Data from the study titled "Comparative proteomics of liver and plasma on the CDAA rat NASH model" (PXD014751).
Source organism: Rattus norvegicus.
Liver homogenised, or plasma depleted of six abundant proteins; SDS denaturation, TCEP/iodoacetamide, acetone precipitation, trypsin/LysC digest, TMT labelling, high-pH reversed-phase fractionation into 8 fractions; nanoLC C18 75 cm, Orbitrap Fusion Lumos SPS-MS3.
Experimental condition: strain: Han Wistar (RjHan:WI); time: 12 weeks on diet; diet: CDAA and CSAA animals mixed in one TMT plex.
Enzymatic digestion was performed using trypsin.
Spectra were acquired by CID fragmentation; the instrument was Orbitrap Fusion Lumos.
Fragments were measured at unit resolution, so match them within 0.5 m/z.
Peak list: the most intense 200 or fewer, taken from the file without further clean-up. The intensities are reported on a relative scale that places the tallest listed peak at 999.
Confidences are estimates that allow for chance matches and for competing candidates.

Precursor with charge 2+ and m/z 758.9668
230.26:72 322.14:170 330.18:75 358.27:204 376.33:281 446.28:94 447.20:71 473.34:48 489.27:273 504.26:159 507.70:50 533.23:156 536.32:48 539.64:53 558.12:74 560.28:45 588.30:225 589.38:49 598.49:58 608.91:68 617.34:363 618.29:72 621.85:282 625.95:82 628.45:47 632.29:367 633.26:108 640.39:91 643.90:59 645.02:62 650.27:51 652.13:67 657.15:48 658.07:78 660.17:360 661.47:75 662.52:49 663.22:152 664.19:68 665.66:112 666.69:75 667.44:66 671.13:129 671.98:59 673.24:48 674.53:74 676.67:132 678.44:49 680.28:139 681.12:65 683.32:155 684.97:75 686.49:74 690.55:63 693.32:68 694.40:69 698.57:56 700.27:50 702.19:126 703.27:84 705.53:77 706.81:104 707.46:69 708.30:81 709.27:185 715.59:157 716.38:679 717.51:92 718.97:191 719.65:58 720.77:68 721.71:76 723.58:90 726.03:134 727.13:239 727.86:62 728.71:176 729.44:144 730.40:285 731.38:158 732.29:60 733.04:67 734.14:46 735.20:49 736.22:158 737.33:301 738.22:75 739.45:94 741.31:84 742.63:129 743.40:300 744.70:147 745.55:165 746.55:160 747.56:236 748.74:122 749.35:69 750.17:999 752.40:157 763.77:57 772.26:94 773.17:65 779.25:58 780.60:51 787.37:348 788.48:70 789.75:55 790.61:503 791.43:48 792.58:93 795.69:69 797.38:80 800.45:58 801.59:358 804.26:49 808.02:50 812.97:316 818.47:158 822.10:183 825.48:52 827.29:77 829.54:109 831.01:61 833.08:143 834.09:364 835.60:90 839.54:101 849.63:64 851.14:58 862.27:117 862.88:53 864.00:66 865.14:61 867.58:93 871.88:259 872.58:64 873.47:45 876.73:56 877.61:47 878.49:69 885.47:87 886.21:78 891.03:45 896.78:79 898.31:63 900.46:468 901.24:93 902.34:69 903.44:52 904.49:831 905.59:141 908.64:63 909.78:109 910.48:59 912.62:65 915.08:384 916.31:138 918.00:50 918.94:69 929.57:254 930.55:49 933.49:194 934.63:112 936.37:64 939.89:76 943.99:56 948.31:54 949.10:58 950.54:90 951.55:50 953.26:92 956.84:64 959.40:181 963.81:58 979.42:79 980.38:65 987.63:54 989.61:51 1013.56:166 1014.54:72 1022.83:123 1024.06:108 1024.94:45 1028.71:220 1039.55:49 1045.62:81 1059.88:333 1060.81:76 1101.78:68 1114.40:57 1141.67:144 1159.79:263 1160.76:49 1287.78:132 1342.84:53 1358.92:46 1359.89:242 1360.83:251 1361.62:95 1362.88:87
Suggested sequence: (tmt)-QMVQAILQK(tmt)
Conf.: very high
Precursor error: -1.5 ppm
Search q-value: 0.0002
Protein: Carboxylic ester hydrolase (Ces2h, Q32Q55)
Position in protein: 365-373
Organism: Rattus norvegicus
Precursor neutral mass: 1515.919 Da
Explained peaks: 376.33: y1 | 504.26: y2 | 617.34: y3 | 730.40: y4 | 801.59: y5 | 929.57: y6 | 1028.71: y7 | 1159.79: y8 | 489.27: b2 | 588.30: b3 | 716.38: b4 | 787.37: b5 | 900.46: b6 | 1013.56: b7 | 1141.67: b8 | 330.18: a1 | 560.28: a3 | 358.27: b1 or y1-H2O | 750.17: parent-H2O 2+ | 589.38: b3 M+1 | 618.29: y3 M+1 | 717.51: b4 M+1 | 731.38: y4 M+1 | 788.48: b5 M+1 | 930.55: y6 M+1 | 1014.54: b7 M+1 | 1160.76: y8 M+1